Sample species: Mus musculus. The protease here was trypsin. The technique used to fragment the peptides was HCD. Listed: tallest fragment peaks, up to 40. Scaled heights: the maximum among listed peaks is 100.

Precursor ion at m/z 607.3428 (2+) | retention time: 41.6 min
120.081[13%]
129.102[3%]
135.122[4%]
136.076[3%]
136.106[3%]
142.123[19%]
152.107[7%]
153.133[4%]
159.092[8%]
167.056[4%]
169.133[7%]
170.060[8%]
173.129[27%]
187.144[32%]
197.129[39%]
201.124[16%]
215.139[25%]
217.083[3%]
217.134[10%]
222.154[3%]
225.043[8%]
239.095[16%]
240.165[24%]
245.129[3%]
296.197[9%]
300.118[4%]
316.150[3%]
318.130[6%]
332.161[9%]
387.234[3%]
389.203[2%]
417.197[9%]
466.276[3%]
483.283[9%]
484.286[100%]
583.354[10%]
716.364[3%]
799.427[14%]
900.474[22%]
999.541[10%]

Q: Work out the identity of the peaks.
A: 120.081 [immonium F] | 135.122 [y1-H2O] | 136.106 [y1-NH3] | 153.133 [y1] | 173.129 [internal TV-CO] | 187.144 [a2] | 197.129 [b2-H2O] | 201.124 [internal TV] | 215.139 [b2] | 217.083 [internal SE] | 217.134 [internal PF-CO] | 222.154 [y2-H2O] | 240.165 [y2] | 245.129 [internal PF] | 296.197 [b3-H2O] | 300.118 [internal TSE-H2O] | 316.150 [internal SEV] | 318.130 [internal TSE] | 332.161 [internal PFS] | 387.234 [y3] | 389.203 [internal TVTS] | 417.197 [internal VTSE] | 466.276 [y4-H2O] | 484.286 [y4] | 583.354 [y5] | 799.427 [y7] | 900.474 [y8] | 999.541 [y9]

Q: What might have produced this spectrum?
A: ITVTSEVPFSK(+6.02)
Match confidence: 99%
Competing matches: none in contention

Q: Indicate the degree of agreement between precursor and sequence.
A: Computed m/z 607.3421, giving +1.1 ppm error.

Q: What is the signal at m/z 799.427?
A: m/z 799.427, ion y7, the last 7 residues (SEVPFSK), charge 1+.

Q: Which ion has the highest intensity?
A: Peak m/z 484.286 -> y4: the last 4 residues (PFSK), charge 1+.